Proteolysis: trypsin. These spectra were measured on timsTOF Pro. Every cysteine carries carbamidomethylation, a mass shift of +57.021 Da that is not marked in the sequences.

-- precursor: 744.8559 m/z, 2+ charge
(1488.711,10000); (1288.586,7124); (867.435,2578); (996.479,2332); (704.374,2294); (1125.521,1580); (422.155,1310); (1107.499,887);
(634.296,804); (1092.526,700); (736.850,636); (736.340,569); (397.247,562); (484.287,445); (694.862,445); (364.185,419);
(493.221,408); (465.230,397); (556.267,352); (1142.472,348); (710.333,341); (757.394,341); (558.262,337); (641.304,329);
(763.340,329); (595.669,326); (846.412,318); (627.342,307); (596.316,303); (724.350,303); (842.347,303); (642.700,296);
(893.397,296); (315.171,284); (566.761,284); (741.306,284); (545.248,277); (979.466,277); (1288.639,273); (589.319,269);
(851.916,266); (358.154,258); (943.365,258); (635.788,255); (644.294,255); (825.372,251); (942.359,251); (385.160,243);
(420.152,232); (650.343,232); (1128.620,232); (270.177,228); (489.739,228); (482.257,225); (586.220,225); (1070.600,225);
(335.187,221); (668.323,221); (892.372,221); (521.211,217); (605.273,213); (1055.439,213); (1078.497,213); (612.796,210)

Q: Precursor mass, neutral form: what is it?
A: With 1.00728 as the proton mass, (m/z − 1.00728) × 2 = 1487.697 Da.

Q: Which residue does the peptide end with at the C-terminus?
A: Lysine (K).

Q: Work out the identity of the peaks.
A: y4 at 484.287, y6 +GY at 704.374, y7 +Y at 867.435, y8 +E at 996.479, y9 +E at 1125.521, y10 +Y at 1288.586, b3 +SIY at 364.185, b4 +E at 493.221, b7 +EYG at 842.347, b9 +YH at 1142.472, y8-NH3 at 979.466, y8-H2O^2 at 489.739, y9-H2O at 1107.499, y10-H2O^2 at 635.788, prec-NH3^2 at 736.340, internal GYH at 358.154, internal YEE at 422.155, internal YGYH at 521.211

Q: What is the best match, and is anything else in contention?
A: SIYEEYGYHISK
P(correct): 0.99